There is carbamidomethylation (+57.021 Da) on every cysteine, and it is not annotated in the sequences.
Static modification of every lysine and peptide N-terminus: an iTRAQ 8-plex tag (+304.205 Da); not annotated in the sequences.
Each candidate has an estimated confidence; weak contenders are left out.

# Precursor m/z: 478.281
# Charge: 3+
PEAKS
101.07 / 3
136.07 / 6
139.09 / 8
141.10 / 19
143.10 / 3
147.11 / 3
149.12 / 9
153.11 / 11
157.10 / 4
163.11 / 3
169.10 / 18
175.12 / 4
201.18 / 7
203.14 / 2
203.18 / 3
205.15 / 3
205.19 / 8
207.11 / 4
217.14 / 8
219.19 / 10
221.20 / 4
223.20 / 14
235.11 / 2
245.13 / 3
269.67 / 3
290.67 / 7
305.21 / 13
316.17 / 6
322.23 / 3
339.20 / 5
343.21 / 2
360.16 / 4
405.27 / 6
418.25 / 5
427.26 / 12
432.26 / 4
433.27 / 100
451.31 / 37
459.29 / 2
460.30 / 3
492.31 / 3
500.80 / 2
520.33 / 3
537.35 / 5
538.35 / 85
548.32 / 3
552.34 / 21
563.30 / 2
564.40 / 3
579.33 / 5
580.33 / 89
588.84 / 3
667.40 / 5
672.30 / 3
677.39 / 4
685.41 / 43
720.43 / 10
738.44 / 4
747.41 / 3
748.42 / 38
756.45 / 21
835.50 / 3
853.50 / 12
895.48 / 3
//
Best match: QFPAFSK (strong, 90%)
Modifications: only the fixed ones | Theoretical neutral mass: 1431.8336 Da | Matched intensity: 77% | Cleavages seen: 6 of 6 | Organism: Phaeodactylum tricornutum | Observed mass: 1431.821 Da | Residues whose order the peaks leave open: none
Annotated peaks: 451.31 [y1], 538.35 [y2], 269.67 [y2 2+], 685.41 [y3], 343.21 [y3 2+], 756.45 [y4], 853.50 [y5], 427.26 [y5 2+], 500.80 [y6 2+], 433.27 [b1], 580.33 [b2], 677.39 [b3], 748.42 [b4], 520.33 [y2-H2O], 667.40 [y3-H2O], 738.44 [y4-H2O], 835.50 [y5-H2O], 418.25 [y5-H2O 2+], 563.30 [b2-NH3], 405.27 [a1], 552.34 [a2], 720.43 [a4], 141.10 [PA-CO internal], 169.10 [PA internal], 207.11 [FS-CO internal], 235.11 [FS internal], 245.13 [FP internal], 101.07 [Q immonium], 305.21 [whole tag]

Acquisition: The specimen is from Phaeodactylum tricornutum. Sample conditions: material: cells. Protein digestion was performed with trypsin. Spectra from LTQ Orbitrap Velos.